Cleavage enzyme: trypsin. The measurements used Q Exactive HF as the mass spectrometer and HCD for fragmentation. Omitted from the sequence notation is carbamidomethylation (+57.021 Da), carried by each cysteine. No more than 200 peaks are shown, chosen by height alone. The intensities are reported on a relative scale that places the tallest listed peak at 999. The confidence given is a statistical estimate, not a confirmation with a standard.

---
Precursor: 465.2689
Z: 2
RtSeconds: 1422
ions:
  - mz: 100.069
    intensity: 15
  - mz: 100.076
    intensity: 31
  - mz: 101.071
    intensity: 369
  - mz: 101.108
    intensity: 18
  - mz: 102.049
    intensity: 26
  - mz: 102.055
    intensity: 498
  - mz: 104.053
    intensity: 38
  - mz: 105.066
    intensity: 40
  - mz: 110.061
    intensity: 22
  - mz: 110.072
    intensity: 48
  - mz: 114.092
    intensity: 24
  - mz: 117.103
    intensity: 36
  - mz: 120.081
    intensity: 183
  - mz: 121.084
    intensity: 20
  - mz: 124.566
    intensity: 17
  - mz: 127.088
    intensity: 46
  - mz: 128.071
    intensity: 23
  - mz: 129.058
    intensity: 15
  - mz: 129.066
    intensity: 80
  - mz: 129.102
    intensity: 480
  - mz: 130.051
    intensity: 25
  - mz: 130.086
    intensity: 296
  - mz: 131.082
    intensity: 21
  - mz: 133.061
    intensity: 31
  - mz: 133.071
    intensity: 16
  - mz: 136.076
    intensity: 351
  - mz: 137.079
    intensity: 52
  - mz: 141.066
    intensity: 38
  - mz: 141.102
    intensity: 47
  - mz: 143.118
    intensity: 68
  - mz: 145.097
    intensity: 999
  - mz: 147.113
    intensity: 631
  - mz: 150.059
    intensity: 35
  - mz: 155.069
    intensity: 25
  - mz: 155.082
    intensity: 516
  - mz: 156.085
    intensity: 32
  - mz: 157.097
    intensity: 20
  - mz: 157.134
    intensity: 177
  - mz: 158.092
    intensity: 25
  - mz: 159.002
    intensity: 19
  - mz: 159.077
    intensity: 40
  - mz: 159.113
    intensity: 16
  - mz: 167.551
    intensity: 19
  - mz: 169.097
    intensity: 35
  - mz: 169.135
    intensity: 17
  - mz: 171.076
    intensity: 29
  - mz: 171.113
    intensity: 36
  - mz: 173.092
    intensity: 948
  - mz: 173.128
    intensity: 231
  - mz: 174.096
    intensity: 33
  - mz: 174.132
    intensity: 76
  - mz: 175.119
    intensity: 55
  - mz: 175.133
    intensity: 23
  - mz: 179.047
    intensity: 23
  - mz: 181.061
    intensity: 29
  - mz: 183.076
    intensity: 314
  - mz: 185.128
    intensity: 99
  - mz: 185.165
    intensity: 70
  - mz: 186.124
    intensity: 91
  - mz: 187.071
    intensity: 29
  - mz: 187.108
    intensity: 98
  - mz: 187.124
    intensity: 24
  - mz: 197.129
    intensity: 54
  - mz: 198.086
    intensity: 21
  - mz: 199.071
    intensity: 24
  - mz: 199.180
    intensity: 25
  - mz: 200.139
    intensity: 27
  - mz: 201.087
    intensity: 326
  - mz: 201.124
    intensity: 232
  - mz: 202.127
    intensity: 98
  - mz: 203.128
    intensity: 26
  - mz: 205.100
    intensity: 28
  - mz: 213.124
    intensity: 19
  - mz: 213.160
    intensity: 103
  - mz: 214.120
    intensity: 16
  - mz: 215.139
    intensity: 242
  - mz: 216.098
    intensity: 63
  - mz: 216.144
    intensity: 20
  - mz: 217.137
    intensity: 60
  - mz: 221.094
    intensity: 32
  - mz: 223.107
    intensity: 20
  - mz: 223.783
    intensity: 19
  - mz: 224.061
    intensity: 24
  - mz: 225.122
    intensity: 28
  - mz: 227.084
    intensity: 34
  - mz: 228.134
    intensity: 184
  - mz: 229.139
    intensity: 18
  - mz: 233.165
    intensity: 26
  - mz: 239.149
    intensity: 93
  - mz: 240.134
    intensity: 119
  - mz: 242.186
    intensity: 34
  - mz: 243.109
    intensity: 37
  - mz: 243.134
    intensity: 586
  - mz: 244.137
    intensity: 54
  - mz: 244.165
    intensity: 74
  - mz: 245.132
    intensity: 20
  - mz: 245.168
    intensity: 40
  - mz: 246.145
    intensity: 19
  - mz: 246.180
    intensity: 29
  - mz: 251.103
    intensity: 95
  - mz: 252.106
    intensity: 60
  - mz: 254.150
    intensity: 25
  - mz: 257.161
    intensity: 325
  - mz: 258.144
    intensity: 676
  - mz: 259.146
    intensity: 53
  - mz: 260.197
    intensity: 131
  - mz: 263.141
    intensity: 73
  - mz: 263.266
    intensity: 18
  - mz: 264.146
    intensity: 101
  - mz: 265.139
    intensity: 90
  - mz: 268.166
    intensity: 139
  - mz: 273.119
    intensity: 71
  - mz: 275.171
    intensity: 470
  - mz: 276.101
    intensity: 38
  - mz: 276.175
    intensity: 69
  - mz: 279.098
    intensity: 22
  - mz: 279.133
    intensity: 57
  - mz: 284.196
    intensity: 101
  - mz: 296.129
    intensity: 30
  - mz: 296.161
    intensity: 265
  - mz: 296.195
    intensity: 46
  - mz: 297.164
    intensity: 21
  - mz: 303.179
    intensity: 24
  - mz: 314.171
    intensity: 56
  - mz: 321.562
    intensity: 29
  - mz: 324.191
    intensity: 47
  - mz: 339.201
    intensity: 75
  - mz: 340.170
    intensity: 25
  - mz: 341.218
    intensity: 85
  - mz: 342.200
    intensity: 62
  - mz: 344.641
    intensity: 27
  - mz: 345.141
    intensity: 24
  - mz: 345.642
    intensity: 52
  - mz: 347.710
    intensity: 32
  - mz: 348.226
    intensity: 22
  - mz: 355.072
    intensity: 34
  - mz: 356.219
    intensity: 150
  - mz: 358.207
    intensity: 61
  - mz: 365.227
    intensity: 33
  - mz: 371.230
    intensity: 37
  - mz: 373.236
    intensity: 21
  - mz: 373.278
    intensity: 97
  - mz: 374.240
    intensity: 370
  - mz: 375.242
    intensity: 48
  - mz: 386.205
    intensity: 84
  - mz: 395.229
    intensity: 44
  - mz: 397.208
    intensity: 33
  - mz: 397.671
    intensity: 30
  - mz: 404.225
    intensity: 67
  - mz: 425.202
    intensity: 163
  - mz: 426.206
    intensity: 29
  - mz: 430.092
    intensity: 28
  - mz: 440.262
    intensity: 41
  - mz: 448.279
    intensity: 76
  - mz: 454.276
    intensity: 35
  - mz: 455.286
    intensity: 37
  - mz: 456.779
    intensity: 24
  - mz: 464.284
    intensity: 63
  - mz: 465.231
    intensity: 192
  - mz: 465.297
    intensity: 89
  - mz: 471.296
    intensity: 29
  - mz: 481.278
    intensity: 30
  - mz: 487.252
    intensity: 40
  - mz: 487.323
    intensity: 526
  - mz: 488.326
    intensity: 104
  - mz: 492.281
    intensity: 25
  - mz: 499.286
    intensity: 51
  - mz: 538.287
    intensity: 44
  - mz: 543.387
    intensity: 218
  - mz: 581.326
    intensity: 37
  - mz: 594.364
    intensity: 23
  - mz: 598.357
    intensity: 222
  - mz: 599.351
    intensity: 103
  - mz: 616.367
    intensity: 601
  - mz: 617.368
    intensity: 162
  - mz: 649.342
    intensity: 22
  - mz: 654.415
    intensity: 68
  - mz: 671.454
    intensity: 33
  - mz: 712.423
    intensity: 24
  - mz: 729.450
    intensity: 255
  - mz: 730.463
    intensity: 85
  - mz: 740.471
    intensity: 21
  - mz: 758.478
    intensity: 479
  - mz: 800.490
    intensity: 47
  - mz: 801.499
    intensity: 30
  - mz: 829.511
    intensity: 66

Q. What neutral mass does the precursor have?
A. The m/z less the proton mass (1.00728), all multiplied by 2, is 928.523 Da.

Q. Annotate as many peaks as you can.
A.
mz,ion
101.071,Imm-Q
101.108,Imm-K
102.055,a1
129.102,y1-H2O
130.086,y1-NH3
147.113,y1
157.134,internal AL-CO
173.092,a2
174.096,a2 13C
183.076,b2-H2O
185.128,internal AL
185.165,internal LV-CO
200.139,internal VQ-CO
201.087,b2
213.160,internal LV
215.139,internal LE-CO
216.144,internal LE-CO 13C
225.122,internal LE-H2O
228.134,internal VQ
229.139,internal VQ 13C
243.134,internal LE
244.137,internal LE 13C
244.165,y4++
257.161,y2-H2O
258.144,y2-NH3
259.146,y2-NH3 13C
275.171,y2
276.175,y2 13C
296.161,b3-H2O
297.164,b3-H2O 13C
314.171,b3
324.191,internal ELV-H2O
341.218,internal LVQ
342.200,internal ELV
356.219,internal LEL
365.227,y6++
374.240,y3
375.242,y3 13C
425.202,b4-H2O
426.206,b4-H2O 13C
455.286,internal LELV
487.323,y4
488.326,y4 13C
538.287,b5-H2O
598.357,y5-H2O
616.367,y5
617.368,y5 13C
712.423,y6-NH3
729.450,y6
800.490,y7
801.499,y7 13C

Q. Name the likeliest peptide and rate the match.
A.
1) EALELVQK [99%]

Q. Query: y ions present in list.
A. y1, y2, y3, y4, y5, y6 and y7.

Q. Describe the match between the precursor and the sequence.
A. That is an error of +0.3 ppm, since the calculated m/z is 465.2687.

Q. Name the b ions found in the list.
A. b2 and b3.